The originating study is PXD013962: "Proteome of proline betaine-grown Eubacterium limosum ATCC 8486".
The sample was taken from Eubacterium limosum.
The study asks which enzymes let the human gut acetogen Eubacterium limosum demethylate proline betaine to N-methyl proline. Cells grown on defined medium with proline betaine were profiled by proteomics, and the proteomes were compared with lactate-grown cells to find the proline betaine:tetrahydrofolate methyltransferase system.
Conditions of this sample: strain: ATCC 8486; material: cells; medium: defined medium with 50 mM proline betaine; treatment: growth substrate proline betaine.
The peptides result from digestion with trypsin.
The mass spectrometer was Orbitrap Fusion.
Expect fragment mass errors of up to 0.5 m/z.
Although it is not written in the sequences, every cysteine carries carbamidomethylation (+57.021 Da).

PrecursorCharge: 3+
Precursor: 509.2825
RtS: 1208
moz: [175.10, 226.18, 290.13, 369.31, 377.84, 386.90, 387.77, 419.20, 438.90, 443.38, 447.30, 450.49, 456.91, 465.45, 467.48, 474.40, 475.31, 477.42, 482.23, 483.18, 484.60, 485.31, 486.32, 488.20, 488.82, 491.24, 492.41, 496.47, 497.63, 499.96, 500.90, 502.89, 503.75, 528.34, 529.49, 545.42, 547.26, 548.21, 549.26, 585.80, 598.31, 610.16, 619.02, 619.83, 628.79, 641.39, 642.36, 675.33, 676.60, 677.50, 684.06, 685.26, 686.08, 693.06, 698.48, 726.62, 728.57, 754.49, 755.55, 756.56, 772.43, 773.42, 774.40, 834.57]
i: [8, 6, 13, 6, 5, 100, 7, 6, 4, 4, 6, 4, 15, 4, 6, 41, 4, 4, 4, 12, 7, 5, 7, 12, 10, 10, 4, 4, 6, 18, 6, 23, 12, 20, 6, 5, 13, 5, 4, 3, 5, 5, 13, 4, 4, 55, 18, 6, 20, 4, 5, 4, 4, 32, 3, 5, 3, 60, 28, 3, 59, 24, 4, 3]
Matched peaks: {"y1": 175.10, "y2": 290.13, "y3": 419.20, "y4": 547.26, "y5": 675.33, "y6": 772.43, "y6++": 386.90, "y7++": 443.38, "y8++": 499.96, "b4": 528.34, "b5": 641.39, "b6": 754.49, "b10++": 619.02, "b11++ or y11-H2O++": 676.60, "b4 13C": 529.49, "y4 13C": 548.21, "b5 13C": 642.36, "b6 13C": 755.55, "y6 13C": 773.42}
Best candidate: RIEEIIPQKEDR
Conf.: 99%
Close rivals: none
PTMs: none | Molecular formula: C65H112N20O22 | Theoretical neutral mass: 1524.8260 Da | Bonds covered: 8 of 11 | Measured neutral mass: 1524.826 Da